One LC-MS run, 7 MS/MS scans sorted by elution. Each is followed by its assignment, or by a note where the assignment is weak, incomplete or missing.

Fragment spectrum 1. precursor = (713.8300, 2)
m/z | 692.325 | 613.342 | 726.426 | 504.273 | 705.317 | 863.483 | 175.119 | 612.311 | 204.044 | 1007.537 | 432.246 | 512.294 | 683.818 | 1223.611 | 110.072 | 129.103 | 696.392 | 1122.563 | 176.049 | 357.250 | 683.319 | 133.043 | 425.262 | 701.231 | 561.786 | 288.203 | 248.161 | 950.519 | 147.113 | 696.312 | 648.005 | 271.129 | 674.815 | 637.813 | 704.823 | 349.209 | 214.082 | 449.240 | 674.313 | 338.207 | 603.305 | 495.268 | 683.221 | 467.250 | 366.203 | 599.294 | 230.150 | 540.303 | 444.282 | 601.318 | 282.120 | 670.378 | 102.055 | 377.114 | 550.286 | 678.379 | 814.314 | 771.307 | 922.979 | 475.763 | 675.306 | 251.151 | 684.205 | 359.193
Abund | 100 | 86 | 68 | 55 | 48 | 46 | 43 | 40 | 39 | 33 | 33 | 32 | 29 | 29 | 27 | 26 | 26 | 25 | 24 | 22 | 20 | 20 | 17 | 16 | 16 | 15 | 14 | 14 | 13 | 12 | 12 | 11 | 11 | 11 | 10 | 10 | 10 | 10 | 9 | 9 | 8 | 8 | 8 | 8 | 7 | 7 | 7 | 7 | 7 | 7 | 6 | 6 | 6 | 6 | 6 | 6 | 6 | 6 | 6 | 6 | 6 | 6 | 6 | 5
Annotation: nothing assigned
Call: no reliable match
Observed mass: 1425.645 Da

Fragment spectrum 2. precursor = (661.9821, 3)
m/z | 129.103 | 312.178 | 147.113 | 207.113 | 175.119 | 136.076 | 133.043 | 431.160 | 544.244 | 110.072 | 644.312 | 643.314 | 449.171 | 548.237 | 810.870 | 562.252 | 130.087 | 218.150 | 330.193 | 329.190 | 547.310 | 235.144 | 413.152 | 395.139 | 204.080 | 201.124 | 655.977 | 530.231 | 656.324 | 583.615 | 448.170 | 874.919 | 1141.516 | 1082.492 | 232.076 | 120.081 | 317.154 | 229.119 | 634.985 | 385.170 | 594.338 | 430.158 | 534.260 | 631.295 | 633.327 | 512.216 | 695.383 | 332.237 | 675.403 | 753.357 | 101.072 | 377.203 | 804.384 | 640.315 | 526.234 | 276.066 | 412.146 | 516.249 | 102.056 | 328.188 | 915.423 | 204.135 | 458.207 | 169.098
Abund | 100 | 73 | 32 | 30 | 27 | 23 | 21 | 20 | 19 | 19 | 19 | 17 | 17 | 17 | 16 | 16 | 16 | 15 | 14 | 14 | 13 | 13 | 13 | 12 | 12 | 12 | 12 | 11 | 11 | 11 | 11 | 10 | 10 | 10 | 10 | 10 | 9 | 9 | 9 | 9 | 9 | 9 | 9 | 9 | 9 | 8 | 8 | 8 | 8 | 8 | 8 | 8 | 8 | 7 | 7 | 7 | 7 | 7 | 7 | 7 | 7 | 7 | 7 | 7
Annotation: {"147.113": "y1 +K", "377.203": "y3 +TE", "547.310": "y5 +GI", "675.403": "y6 +K", "753.357": "y15++", "810.870": "y16++ +D", "874.919": "y17++ +K", "583.615": "y17+++", "129.103": "y1-H2O", "130.087": "y1-NH3", "548.237": "b5-NH3", "207.113": "a2", "655.977": "parent-NH3+++", "102.056": "immonium E", "120.081": "immonium F"}
Call: SFKDSDGDGNGDLKGITEK with an M+1 precursor, probability 0.90
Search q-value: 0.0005
Observed mass: 1982.924 Da (M+1 peak)

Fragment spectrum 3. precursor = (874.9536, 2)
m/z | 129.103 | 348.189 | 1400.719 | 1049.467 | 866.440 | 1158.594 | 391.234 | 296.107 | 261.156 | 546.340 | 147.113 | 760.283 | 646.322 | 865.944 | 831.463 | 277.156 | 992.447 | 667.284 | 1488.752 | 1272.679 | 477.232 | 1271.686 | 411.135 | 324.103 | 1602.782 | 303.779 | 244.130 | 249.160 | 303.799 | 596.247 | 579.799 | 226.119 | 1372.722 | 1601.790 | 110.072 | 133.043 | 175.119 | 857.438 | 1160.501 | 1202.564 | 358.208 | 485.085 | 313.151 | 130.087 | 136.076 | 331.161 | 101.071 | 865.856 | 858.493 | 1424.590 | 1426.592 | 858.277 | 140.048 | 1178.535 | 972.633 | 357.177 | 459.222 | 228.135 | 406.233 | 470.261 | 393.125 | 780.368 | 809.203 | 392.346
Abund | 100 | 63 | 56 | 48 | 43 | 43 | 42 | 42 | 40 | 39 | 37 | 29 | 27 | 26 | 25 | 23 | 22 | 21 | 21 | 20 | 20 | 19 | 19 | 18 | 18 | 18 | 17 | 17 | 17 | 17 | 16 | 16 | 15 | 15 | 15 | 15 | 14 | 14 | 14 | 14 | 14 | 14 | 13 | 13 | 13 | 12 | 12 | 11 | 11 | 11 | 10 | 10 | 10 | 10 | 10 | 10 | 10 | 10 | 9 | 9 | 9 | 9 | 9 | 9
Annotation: {"147.113": "y1 +K", "261.156": "y2 +N", "348.189": "y3 +S", "477.232": "y4 +E", "1202.564": "y11", "277.156": "b2 +IY", "546.340": "b4 +LR", "858.493": "b7 +PSQ", "1158.594": "b10 +GNE", "579.799": "b10++", "1271.686": "b11 +L", "1400.719": "b12 +E", "1601.790": "b14 +SN", "129.103": "y1-H2O", "130.087": "y1-NH3", "244.130": "y2-NH3", "331.161": "y3-NH3", "459.222": "y4-H2O", "249.160": "a2", "1372.722": "a12", "865.944": "parent-NH3++", "313.151": "internal PSQ", "357.177": "internal NEL", "101.071": "immonium Q", "136.076": "immonium Y", "866.440": "parent-NH3++ M+1", "1272.679": "b11 M+1", "1602.782": "b14 M+1"}
Call: IYLRPSQGNELESNK with an M+1 precursor, probability 0.99
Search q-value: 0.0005
Observed mass: 1747.893 Da (M+1 peak)

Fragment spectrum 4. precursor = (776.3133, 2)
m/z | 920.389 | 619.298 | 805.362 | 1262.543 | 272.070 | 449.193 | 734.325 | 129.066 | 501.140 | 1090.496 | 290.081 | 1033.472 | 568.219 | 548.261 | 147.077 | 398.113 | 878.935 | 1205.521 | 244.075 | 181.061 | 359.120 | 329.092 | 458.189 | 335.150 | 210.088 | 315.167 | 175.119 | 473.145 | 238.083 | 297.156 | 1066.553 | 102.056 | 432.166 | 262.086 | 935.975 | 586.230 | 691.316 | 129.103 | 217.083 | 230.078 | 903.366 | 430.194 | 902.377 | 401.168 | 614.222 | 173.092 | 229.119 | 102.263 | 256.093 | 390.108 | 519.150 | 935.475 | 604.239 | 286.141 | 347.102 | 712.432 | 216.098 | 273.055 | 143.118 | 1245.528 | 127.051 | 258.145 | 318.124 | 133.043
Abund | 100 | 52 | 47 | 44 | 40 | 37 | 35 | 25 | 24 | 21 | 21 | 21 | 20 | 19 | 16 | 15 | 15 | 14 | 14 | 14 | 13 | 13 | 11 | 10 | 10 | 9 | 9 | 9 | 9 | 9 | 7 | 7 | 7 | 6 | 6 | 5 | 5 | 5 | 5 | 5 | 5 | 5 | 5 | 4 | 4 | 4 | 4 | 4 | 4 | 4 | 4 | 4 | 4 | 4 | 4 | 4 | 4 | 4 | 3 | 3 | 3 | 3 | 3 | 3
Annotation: {"175.119": "y1 +R", "335.150": "y2 +C[Carbamidomethyl]", "449.193": "y3 +N", "548.261": "y4 +V", "619.298": "y5 +A", "734.325": "y6 +D", "805.362": "y7 +A", "920.389": "y8 +D", "1033.472": "y9 +I", "1090.496": "y10 +G", "1205.521": "y11 +N[Deamidated]", "1262.543": "y12 +G", "290.081": "b2 +EC[Carbamidomethyl]", "347.102": "b3 +G", "519.150": "b5 +N[Deamidated]G", "318.124": "y2-NH3", "432.166": "y3-NH3", "902.377": "y8-H2O", "903.366": "y8-NH3", "1245.528": "y12-NH3", "272.070": "b2-H2O", "329.092": "b3-H2O", "501.140": "b5-H2O", "614.222": "b6-H2O", "102.056": "a1", "262.086": "a2", "229.119": "internal ID", "230.078": "internal GN[Deamidated]G", "286.141": "internal N[Deamidated]GI", "390.108": "internal C[Carbamidomethyl]GN[Deamidated]G", "401.168": "internal N[Deamidated]GID", "133.043": "immonium C(cam)"}
Call: EC[Carbamidomethyl]GN[Deamidated]GIDADAVNC[Carbamidomethyl]R, probability 0.99
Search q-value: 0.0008
Observed mass: 1550.612 Da

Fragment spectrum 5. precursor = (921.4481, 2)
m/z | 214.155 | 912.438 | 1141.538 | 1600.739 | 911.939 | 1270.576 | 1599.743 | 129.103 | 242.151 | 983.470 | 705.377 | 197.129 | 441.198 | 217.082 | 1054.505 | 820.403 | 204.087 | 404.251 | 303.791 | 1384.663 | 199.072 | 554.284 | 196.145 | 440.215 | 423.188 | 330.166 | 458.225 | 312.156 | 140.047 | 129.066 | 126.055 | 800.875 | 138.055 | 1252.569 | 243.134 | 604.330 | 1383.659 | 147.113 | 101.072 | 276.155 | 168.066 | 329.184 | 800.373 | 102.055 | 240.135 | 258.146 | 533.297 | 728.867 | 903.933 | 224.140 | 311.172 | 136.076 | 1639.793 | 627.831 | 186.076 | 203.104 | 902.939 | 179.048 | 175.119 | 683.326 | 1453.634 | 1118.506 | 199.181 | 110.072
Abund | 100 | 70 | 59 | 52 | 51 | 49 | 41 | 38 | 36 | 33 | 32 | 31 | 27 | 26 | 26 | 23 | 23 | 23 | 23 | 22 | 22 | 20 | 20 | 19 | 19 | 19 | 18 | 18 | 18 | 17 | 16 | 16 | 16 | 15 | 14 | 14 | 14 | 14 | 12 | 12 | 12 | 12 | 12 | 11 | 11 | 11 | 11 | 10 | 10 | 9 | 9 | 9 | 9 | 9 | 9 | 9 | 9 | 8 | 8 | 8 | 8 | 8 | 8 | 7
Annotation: {"147.113": "y1 +K", "276.155": "y2 +E", "404.251": "y3 +K", "533.297": "y4 +E", "604.330": "y5 +A", "705.377": "y6 +T", "820.403": "y7 +D", "983.470": "y8 +Y", "1054.505": "y9 +A", "1141.538": "y10 +S", "1270.576": "y11 +E", "1383.659": "y12 +L", "1599.743": "y14 +SE", "800.373": "y14++", "242.151": "b2 +QI", "329.184": "b3 +S", "458.225": "b4 +E", "129.103": "y1-H2O", "258.146": "y2-H2O", "1252.569": "y11-H2O", "224.140": "b2-H2O", "311.172": "b3-H2O", "312.156": "b3-NH3", "440.215": "b4-H2O", "441.198": "b4-NH3", "554.284": "b5-NH3", "683.326": "b6-NH3", "1118.506": "b10-H2O", "101.072": "a1", "214.155": "a2", "911.939": "parent-H2O++", "912.438": "parent-NH3++", "199.072": "internal SE-H2O", "217.082": "internal SE", "243.134": "internal EL", "330.166": "internal ISE", "102.055": "immonium E", "136.076": "immonium Y", "800.875": "y14++ M+1", "1384.663": "y12 M+1", "1600.739": "y14 M+1"}
Call: QISELESAYDTAEKEK with an M+1 precursor, probability 0.99
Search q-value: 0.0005
Observed mass: 1840.882 Da (M+1 peak)

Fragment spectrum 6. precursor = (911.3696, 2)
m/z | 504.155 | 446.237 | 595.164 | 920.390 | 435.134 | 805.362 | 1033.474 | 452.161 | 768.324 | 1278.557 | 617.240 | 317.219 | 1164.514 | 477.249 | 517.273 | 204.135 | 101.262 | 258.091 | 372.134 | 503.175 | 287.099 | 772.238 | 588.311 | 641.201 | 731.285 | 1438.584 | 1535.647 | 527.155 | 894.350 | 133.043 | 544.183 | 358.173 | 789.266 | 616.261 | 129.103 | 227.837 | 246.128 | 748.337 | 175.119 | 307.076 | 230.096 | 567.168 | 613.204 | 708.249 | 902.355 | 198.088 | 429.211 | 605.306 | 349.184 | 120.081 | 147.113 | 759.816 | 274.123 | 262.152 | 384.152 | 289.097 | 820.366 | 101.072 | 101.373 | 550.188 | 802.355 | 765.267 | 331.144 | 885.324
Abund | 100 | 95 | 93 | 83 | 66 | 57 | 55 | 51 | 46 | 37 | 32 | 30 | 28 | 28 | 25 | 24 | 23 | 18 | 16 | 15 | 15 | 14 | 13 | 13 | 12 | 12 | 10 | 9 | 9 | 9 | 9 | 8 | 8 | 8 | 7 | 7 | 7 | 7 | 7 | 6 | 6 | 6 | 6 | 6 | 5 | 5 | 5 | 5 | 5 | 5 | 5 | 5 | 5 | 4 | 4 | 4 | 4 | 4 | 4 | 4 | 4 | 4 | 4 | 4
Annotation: {"175.119": "y1 +R", "262.152": "y2 +S", "349.184": "y3 +S", "446.237": "y4 +P", "517.273": "y5 +A", "588.311": "y6 +A", "748.337": "y7 +C[Carbamidomethyl]", "805.362": "y8 +G", "920.390": "y9 +D", "1033.474": "y10 +I", "1164.514": "y11 +M", "1278.557": "y12 +N", "1438.584": "y13 +C[Carbamidomethyl]", "1535.647": "y14 +P", "768.324": "y14++", "287.099": "b3 +N[Deamidated]GN", "384.152": "b4 +P", "544.183": "b5 +C[Carbamidomethyl]", "789.266": "b7 +NM", "902.355": "b8 +I", "429.211": "y4-NH3", "759.816": "y14-NH3++", "527.155": "b5-NH3", "641.201": "b6-NH3", "772.238": "b7-NH3", "885.324": "b8-NH3", "230.096": "internal PC[Carbamidomethyl]-CO", "258.091": "internal PC[Carbamidomethyl]", "289.097": "internal GC[Carbamidomethyl]A", "372.134": "internal NPC[Carbamidomethyl]", "503.175": "internal PC[Carbamidomethyl]NM", "616.261": "internal PC[Carbamidomethyl]NMI", "731.285": "internal PC[Carbamidomethyl]NMID", "133.043": "immonium C(cam)"}
Call: N[Deamidated]GNPC[Carbamidomethyl]NMIDGC[Carbamidomethyl]AAPSSR, probability 0.75; alternatively NGN[Deamidated]PC[Carbamidomethyl]NMIDGC[Carbamidomethyl]AAPSSR, probability 0.20
These differ only in where the modification sits.
Observed mass: 1820.725 Da

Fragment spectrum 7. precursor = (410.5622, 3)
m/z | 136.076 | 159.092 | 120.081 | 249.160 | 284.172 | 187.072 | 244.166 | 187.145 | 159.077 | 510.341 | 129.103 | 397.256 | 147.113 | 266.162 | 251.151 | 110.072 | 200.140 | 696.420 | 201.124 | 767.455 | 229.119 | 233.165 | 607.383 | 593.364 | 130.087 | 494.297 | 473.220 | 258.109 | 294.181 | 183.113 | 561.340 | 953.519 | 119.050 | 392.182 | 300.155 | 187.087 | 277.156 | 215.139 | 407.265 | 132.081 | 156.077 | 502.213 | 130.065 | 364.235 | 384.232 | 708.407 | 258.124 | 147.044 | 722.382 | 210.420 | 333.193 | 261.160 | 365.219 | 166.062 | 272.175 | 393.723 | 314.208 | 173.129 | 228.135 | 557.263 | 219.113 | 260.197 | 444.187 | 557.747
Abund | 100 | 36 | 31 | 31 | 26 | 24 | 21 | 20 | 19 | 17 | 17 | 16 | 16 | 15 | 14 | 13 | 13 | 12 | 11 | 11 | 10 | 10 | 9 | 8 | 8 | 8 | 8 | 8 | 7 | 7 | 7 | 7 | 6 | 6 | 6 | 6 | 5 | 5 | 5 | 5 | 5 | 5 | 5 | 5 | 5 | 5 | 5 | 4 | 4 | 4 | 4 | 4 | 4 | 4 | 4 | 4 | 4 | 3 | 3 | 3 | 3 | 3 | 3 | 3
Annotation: {"147.113": "y1 +K", "284.172": "y2 +H", "397.256": "y3 +I", "510.341": "y4 +I", "696.420": "y5 +W", "767.455": "y6 +A", "384.232": "y6++", "953.519": "y8 +DA", "277.156": "b2 +YI", "392.182": "b3 +D", "129.103": "y1-H2O", "130.087": "y1-NH3", "266.162": "y2-H2O", "249.160": "a2", "159.077": "internal DA-CO", "187.072": "internal DA", "201.124": "internal ID-CO", "229.119": "internal ID", "251.151": "internal IH", "258.109": "internal DAA", "258.124": "internal AW", "300.155": "internal IDA", "364.235": "internal IIH", "444.187": "internal DAAW", "110.072": "immonium H", "136.076": "immonium Y", "159.092": "immonium W"}
Call: YIDAAWIIHK, probability 0.99
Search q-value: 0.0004
Observed mass: 1228.665 Da
Specificity: one end was not made by the enzyme

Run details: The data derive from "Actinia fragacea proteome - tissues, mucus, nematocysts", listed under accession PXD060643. The specimen is from Actinia fragacea. The sample: extract: SDT buffer protein extract, trypsin digest. Peptides were generated by digestion with trypsin. Spectra from Q Exactive HF, fragmentation method HCD.